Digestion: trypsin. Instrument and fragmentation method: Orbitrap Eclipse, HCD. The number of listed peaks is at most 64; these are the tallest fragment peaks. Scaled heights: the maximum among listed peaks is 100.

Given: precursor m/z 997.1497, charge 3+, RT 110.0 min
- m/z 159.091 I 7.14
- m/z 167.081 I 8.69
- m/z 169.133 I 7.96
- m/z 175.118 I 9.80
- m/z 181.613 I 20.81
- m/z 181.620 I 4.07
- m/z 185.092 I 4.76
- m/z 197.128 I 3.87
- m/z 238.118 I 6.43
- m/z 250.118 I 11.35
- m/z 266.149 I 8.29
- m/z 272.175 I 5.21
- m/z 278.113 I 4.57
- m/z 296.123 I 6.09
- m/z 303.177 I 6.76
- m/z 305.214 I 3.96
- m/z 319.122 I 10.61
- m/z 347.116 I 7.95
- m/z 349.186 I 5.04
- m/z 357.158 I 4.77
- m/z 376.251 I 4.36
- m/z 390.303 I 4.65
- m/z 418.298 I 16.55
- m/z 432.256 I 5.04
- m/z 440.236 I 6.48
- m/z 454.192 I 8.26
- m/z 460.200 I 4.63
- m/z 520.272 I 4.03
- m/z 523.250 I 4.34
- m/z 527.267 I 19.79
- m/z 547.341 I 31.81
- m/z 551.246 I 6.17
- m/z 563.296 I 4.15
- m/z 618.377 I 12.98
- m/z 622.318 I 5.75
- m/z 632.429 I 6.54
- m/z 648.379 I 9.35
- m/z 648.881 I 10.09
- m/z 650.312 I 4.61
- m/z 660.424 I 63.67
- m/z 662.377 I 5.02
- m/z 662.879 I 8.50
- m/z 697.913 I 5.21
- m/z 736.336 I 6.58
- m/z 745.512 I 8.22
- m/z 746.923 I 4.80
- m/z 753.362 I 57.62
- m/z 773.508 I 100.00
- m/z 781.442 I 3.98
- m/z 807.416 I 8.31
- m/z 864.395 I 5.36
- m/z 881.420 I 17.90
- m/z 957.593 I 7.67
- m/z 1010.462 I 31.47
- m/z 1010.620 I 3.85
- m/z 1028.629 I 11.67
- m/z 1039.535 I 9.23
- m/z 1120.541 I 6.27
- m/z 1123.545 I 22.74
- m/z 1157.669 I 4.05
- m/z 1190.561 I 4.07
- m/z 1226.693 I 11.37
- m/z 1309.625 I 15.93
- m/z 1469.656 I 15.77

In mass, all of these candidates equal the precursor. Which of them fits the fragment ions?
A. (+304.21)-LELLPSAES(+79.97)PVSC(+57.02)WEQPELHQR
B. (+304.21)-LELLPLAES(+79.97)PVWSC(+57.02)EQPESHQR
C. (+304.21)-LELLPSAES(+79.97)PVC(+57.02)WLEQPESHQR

C
b and y ions matched: 11 for A, 11 for B and 17 for C.

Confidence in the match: 99%
Interpreted peaks:
773.508	b4
660.424	b3
753.362	y6
547.341	b2
1010.462	y8
1123.545	y9
527.267	y4
881.420	y7
418.298	b1
1309.625	y10
1469.656	y11
1028.629	b7
1226.693	b9-H3PO4
319.122	internal C(+57.02)W-CO
175.118	y1
167.081	internal PS-H2O
745.512	a4
169.133	internal PV-CO
347.116	internal C(+57.02)W
957.593	b6
159.091	Imm-W
303.177	y2
736.336	y6-NH3
632.429	a3
440.236	y3
864.395	y7-NH3
357.158	internal PVC(+57.02)
185.092	internal PS
390.303	a1
460.200	internal C(+57.02)WL
1157.669	b8
305.214	whole tag
197.128	internal PV
1010.620	b7-H2O